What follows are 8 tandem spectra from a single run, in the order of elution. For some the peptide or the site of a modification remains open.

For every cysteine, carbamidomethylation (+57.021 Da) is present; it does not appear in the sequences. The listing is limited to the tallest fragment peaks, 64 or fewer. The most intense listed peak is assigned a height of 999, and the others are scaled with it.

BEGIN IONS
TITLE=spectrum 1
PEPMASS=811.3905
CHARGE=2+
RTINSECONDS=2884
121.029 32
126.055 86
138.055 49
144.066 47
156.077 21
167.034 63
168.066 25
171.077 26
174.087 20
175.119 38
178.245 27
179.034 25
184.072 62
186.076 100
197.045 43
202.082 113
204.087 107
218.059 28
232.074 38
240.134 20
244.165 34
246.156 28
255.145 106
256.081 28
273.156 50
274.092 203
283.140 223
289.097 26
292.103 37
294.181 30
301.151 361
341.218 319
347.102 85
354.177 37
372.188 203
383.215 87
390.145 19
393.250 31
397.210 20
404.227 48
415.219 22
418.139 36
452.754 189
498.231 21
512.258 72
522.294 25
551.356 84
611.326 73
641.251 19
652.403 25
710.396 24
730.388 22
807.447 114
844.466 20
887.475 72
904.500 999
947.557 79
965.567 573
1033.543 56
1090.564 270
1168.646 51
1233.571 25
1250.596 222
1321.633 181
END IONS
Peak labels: 175.119 -> y1, 246.156 -> y2, 383.215 -> y3, 512.258 -> y4, 611.326 -> y5, 710.396 -> y6, 807.447 -> y7, 404.227 -> y7 2+, 904.500 -> y8, 452.754 -> y8 2+, 1033.543 -> y9, 1090.564 -> y10, 1250.596 -> y11, 1321.633 -> y12, 202.082 -> b2, 301.151 -> b3, 372.188 -> b4, 887.475 -> y8-NH3, 1233.571 -> y11-NH3, 184.072 -> b2-H2O, 283.140 -> b3-H2O, 354.177 -> b4-H2O, 174.087 -> a2, 273.156 -> a3, 218.059 -> int(CG), 232.074 -> int(AC), 289.097 -> int(ACG), 294.181 -> int(PPV), 347.102 -> int(CGE), 393.250 -> int(PPVV), 418.139 -> int(ACGE), 522.294 -> int(PPVVE)
Candidate peptides:
  [Carbamyl]-GTVACGEPPVVEHAR [0.90]

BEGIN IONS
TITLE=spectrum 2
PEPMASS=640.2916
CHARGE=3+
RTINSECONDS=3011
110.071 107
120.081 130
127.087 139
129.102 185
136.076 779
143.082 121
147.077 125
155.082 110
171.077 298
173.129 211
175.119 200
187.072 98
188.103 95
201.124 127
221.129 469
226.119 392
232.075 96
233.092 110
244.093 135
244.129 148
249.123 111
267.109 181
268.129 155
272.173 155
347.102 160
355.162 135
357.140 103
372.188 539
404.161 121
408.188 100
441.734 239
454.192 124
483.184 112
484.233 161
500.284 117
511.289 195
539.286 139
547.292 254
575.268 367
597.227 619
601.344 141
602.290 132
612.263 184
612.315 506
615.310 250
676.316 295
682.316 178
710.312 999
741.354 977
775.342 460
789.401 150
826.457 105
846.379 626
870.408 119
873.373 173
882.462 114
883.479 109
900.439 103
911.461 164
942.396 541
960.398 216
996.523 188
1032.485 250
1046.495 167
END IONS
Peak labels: 147.077 -> y1, 372.188 -> y3, 500.284 -> y4, 615.310 -> y5, 775.342 -> y6, 846.379 -> y7, 1046.495 -> y9, 267.109 -> b2, 483.184 -> b4, 597.227 -> b5, 710.312 -> b6, 873.373 -> b7, 960.398 -> b8, 355.162 -> y3-NH3, 233.092 -> b4-H2O 2+, 942.396 -> b8-H2O, 682.316 -> a6, 173.129 -> int(SI-CO), 201.124 -> int(SI), 226.119 -> int(PQ), 232.075 -> int(AC), 244.093 -> int(EN), 244.129 -> int(DK), 347.102 -> int(ACD), 404.161 -> int(CDK), 110.071 -> imm H, 136.076 -> imm Y
Candidate peptides:
  HESENLYSIACDKPQQ [0.99]

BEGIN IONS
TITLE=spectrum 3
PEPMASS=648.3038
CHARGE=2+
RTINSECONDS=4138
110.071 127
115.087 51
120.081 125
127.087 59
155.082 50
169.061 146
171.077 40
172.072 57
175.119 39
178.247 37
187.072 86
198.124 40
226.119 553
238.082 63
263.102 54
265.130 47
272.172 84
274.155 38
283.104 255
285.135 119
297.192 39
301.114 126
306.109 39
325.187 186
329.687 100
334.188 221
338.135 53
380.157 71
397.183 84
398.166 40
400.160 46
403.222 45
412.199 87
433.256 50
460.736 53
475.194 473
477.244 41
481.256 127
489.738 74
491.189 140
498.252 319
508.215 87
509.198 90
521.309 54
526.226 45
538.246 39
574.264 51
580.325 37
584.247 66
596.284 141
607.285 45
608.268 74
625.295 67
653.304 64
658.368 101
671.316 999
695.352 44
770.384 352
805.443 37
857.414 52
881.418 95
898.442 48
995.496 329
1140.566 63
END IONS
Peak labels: 338.135 -> y3, 475.194 -> y4, 574.264 -> y5, 671.316 -> y6, 770.384 -> y7, 898.442 -> y8, 995.496 -> y9, 498.252 -> y9 2+, 187.072 -> b2, 301.114 -> b3, 398.166 -> b4, 526.226 -> b5, 625.295 -> b6, 653.304 -> y6-H2O, 881.418 -> y8-NH3, 489.738 -> y9-NH3 2+, 169.061 -> b2-H2O, 283.104 -> b3-H2O, 380.157 -> b4-H2O, 508.215 -> b5-H2O, 509.198 -> b5-NH3, 607.285 -> b6-H2O, 608.268 -> b6-NH3, 172.072 -> int(GN), 198.124 -> int(PQ-CO), 226.119 -> int(PQ), 263.102 -> int(FD), 285.135 -> int(HF), 325.187 -> int(PQV), 334.188 -> int(PVH), 397.183 -> int(GNPQ), 400.160 -> int(HFD), 433.256 -> int(VPVH), 481.256 -> int(PVHF), 521.309 -> int(PQVPV), 596.284 -> int(PVHFD), 658.368 -> int(PQVPVH), 110.071 -> imm H, 120.081 -> imm F
Candidate peptides:
  EGNPQVPVHFDG [0.99]

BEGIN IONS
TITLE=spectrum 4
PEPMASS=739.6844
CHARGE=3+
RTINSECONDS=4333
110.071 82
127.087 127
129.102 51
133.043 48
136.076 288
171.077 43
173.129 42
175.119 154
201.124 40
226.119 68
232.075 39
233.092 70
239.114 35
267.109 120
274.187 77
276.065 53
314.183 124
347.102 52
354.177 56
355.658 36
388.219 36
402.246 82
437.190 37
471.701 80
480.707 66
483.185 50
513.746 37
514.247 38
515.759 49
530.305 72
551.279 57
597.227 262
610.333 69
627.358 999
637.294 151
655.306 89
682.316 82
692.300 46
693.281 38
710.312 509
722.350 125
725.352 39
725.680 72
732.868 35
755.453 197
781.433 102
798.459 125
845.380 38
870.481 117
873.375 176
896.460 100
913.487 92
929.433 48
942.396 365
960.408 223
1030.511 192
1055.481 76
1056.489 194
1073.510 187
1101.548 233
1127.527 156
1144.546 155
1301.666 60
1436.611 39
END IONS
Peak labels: no ion series assigned
Candidate peptides: no confident match

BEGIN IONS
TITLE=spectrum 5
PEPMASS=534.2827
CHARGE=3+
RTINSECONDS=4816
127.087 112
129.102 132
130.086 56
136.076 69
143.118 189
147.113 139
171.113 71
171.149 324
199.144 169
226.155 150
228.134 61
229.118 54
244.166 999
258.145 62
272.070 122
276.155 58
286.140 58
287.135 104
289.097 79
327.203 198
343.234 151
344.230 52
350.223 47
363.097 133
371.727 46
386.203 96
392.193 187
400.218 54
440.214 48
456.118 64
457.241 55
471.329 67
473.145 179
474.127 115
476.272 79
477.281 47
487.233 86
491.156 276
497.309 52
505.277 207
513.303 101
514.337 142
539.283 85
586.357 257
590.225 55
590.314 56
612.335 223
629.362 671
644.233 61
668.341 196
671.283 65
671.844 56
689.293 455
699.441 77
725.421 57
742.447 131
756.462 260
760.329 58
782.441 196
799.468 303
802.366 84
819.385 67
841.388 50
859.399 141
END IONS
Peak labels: 147.113 -> y1, 244.166 -> y2, 343.234 -> y3, 514.337 -> y4, 629.362 -> y5, 742.447 -> y6, 371.727 -> y6 2+, 799.468 -> y7, 199.144 -> b2, 327.203 -> b3, 487.233 -> b4, 689.293 -> b6, 859.399 -> b8, 129.102 -> y1-H2O, 130.086 -> y1-NH3, 226.155 -> y2-H2O, 497.309 -> y4-NH3, 612.335 -> y5-NH3, 725.421 -> y6-NH3, 782.441 -> y7-NH3, 671.283 -> b6-H2O, 841.388 -> b8-H2O, 171.149 -> a2, 143.118 -> int(LG-CO), 171.113 -> int(LG), 228.134 -> int(VQ), 229.118 -> int(DL), 286.140 -> int(DLG), 287.135 -> int(DK[Carbamyl]), 289.097 -> int(QC), 363.097 -> int(CSD), 386.203 -> int(DK[Carbamyl]V), 400.218 -> int(LDK[Carbamyl]), 457.241 -> int(GLDK[Carbamyl]), 491.156 -> int(QCSD)
Candidate peptides:
  VVQCSDLGLDK[Carbamyl]VPK [0.90]

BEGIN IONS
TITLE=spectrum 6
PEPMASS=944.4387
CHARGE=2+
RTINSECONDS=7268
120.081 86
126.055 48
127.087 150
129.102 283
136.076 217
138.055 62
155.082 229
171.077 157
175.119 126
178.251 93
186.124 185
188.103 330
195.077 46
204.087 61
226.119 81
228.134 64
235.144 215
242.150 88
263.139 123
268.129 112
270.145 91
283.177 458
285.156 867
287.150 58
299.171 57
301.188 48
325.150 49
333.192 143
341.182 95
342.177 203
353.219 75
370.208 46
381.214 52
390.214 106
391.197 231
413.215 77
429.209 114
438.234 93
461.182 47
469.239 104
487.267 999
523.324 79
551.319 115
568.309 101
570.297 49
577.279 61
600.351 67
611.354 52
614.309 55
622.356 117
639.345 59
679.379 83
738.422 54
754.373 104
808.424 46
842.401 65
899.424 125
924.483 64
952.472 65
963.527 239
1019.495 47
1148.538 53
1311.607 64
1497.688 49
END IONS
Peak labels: 333.192 -> y2, 390.214 -> y3, 487.267 -> y4, 600.351 -> y5, 1019.495 -> y9, 1148.538 -> y10, 1311.607 -> y11, 1497.688 -> y12, 263.139 -> b2, 391.197 -> b3, 577.279 -> b4, 842.401 -> b14 2+, 235.144 -> a2, 283.177 -> int(PGK), 136.076 -> imm Y
Candidate peptides:
  YVQWYECGTTIPGKW [0.99]

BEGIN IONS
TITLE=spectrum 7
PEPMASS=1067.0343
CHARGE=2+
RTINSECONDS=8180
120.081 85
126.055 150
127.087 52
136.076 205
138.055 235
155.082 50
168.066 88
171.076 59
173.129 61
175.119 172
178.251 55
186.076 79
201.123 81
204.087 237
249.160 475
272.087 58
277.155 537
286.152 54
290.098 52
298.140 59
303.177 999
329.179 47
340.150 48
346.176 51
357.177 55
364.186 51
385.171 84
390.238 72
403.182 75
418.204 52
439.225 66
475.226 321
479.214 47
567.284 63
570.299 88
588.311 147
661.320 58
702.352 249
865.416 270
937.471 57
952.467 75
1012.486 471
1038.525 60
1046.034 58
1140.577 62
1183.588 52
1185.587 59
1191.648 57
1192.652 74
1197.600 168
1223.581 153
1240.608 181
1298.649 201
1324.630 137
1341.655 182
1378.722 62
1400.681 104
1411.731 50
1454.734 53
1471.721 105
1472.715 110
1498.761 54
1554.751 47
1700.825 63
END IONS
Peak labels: 175.119 -> y1, 303.177 -> y2, 418.204 -> y3, 475.226 -> y4, 588.311 -> y5, 702.352 -> y6, 865.416 -> y7, 1012.486 -> y8, 1183.588 -> y9, 1240.608 -> y10, 1341.655 -> y11, 1454.734 -> y12, 277.155 -> b2, 390.238 -> b3, 286.152 -> y2-NH3, 570.299 -> y5-H2O, 1223.581 -> y10-NH3, 1324.630 -> y11-NH3, 661.320 -> b6-H2O, 249.160 -> a2, 173.129 -> int(LS-CO), 201.123 -> int(LS), 272.087 -> int(SDS-H2O), 290.098 -> int(SDS), 346.176 -> int(YLS-H2O), 364.186 -> int(YLS), 403.182 -> int(LSDS), 479.214 -> int(YLSD), 120.081 -> imm F, 136.076 -> imm Y
Candidate peptides:
  IYLSDSLTGK[Carbamyl]FYNIGDQR [0.90]

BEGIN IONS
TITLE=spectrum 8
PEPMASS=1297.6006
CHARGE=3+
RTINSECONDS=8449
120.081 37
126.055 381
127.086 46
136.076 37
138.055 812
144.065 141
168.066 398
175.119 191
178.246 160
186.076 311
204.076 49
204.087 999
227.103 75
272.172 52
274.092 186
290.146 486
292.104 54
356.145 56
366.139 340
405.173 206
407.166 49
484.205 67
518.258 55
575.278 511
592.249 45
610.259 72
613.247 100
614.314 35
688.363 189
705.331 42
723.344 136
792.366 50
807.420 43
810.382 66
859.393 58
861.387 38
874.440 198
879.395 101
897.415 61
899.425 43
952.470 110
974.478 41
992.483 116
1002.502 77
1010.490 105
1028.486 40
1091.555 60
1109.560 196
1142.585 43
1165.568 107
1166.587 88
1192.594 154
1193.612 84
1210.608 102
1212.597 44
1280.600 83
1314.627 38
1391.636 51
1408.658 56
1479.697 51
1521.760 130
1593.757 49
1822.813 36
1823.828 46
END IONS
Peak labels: 175.119 -> y1, 290.146 -> y2, 405.173 -> y3, 518.258 -> y4, 575.278 -> y5, 688.363 -> y6, 874.440 -> y7, 1002.502 -> y8, 1165.568 -> y9, 1280.600 -> y10, 1408.658 -> y11, 1479.697 -> y12, 610.259 -> b5, 723.344 -> b6, 810.382 -> b7, 897.415 -> b8, 1010.490 -> b9, 1109.560 -> b10, 1210.608 -> b11, 1391.636 -> y11-NH3, 592.249 -> b5-H2O, 705.331 -> b6-H2O, 792.366 -> b7-H2O, 879.395 -> b8-H2O, 992.483 -> b9-H2O, 1091.555 -> b10-H2O, 1192.594 -> b11-H2O, 227.103 -> int(PE), 356.145 -> int(PEE), 484.205 -> int(PEEQ), 613.247 -> int(PEEQE), 120.081 -> imm F, 136.076 -> imm Y
Candidate peptides:
  EQQSHLSSIVTPEEQEFVNNNAQDYQWIGLN[Deamidated]DR at M+1 [0.60]
  EQQSHLSSIVTPEEQEFVNN[Deamidated]NAQDYQWIGLN[Deamidated]DR [0.10]
  EQQSHLSSIVTPEEQEFVN[Deamidated]NNAQDYQWIGLN[Deamidated]DR [0.10]
  EQQSHLSSIVTPEEQ[Deamidated]EFVNNNAQDYQWIGLN[Deamidated]DR [0.10]
  something else [0.10]

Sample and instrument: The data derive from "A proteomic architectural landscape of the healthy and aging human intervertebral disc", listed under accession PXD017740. The sample was taken from Homo sapiens. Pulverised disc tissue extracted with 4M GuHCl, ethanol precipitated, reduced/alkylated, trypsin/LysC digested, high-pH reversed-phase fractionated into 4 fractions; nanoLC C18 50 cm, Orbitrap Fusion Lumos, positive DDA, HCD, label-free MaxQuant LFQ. The sample: material: intervertebral disc; extract: 4M guanidine hydrochloride extract, tryptic peptides; fraction: high pH reversed-phase fraction 2. The digesting enzyme was trypsin. Instrument: Orbitrap Fusion Lumos, HCD.